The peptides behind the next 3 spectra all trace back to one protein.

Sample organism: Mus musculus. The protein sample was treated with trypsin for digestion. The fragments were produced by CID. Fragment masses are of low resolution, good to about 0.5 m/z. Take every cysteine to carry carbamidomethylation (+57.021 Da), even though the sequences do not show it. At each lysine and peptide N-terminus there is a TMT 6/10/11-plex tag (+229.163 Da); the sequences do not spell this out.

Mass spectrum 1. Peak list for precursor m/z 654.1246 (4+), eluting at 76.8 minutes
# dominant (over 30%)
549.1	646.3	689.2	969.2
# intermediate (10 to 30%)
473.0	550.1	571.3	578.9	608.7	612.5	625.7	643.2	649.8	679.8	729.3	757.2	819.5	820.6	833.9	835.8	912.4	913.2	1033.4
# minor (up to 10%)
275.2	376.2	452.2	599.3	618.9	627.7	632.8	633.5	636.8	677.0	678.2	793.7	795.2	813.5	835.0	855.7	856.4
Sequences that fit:
1. DLKEPDRIVGELLQPGGYR	almost certain
Identified fragments:
m/z 275.2: y5++
m/z 473.0: b4++
m/z 549.1: y5
m/z 550.1: y5 13C
m/z 571.3: b11+++
m/z 578.9: b6++
m/z 646.3: b13+++
m/z 649.8: parent-H2O++++
m/z 689.2: b14+++
m/z 729.3: y13++
m/z 757.2: y18+++
m/z 835.8: y15++
m/z 856.4: b11++
m/z 912.4: b12++
m/z 969.2: b13++
m/z 1033.4: b14++

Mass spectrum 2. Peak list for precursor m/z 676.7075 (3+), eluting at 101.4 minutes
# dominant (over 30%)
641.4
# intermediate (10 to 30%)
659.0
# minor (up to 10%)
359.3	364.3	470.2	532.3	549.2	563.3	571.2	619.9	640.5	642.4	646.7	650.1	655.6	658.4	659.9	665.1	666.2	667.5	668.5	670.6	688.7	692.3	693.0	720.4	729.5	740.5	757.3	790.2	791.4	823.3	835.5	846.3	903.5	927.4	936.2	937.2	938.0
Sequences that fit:
1. EPDRIVGELLQPGGYR	almost certain
Identified fragments:
m/z 549.2: y5
m/z 563.3: b8++
m/z 571.2: b3
m/z 729.5: y13++
m/z 740.5: b11++
m/z 835.5: y15++
m/z 903.5: y8
m/z 927.4: b15++

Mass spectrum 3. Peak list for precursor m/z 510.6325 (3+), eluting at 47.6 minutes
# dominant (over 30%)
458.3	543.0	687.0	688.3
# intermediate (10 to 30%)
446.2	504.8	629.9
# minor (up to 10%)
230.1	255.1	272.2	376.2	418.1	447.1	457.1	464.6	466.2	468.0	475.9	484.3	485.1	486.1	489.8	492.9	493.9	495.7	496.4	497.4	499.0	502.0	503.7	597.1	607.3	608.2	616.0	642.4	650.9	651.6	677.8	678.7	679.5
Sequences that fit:
1. SEPWATKPR	almost certain
Identified fragments:
m/z 255.1: y2-NH3
m/z 272.2: y2
m/z 446.2: b2
m/z 447.1: b2 13C
m/z 504.8: parent-H2O+++
m/z 543.0: y7++
m/z 607.3: y8++
m/z 629.9: b7++

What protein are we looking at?
Squalene monooxygenase (Sqle, P52019).

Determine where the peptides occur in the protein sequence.
DLKEPDRIVGELLQPGGYR (153-171), EPDRIVGELLQPGGYR (156-171), SEPWATKPR (535-543).

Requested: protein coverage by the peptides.
A total of 28 of 572 residues (5%).